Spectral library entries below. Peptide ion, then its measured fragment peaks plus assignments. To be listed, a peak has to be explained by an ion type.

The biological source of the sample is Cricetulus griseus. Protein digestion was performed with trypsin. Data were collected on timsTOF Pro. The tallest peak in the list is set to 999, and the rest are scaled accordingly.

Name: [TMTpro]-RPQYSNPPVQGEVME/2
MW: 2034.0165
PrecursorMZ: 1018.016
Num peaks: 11
148.061 14 y1
985.463 32 y9
1009.507 20 prec-NH3^2
1050.564 27 b6
1343.742 15 b9
1471.788 38 b10
1528.803 10 b11
1657.856 90 b12
1756.928 135 b13
1887.967 44 b14
2035.023 999 prec
Chance of being right: 0.99

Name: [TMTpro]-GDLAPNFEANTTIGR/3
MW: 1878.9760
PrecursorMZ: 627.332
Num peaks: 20
120.082 972 Imm-F
345.227 241 y3
359.171 59 internal PNF
446.272 74 y4
477.262 737 b2
547.319 120 y5
562.349 229 a3
590.344 723 b3
633.391 181 a4
643.374 25 b4-H2O
644.332 47 y6-NH3
661.381 999 b4
732.397 638 y7
843.421 117 y8-H2O
861.439 369 y8
872.475 191 b6
1008.508 237 y9
1105.523 46 y10-NH3
1122.551 122 y10
1219.617 21 b9
Chance of being right: 0.99